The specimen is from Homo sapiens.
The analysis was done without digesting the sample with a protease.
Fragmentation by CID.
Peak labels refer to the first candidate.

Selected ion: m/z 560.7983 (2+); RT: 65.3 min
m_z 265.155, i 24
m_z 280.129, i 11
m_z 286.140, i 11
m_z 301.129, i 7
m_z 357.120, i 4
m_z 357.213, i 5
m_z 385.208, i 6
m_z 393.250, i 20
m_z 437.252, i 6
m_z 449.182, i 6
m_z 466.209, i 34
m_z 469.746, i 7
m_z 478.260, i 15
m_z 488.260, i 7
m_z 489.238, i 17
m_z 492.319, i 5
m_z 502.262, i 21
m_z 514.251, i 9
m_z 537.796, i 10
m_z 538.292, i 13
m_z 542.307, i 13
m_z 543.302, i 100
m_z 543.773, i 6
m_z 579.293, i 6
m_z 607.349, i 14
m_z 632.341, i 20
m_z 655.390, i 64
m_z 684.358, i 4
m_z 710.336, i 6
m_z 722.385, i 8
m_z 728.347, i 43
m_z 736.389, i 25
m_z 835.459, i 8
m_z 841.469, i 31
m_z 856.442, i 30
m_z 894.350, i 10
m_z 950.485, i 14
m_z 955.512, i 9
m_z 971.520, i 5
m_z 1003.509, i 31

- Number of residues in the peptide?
  Residues: 10.

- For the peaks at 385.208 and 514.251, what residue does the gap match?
  The peaks are 129.043 apart, matching glutamate (E) with residue mass 129.043.

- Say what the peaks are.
  265.155 (y2 +FV); 393.250 (y3 +K); 492.319 (y4 +V); 607.349 (y5 +D); 736.389 (y6 +E); 835.459 (y7 +V); 950.485 (y8 +D); 286.140 (b3 +GLD); 385.208 (b4 +V); 514.251 (b5 +E); 728.347 (b7 +DV); 856.442 (b8 +K); 1003.509 (b9 +F); 502.262 (b9^2); 710.336 (b7-H2O); 357.213 (a4)

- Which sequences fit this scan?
  1. GLDVEDVKFV (confident)
Probably co-isolated: ARSNLIWNF (2+), giving 280.129 (y2); 466.209 (y3); 542.307 (b5); 579.293 (y4); 655.390 (b6); 841.469 (b7); 955.512 (b8)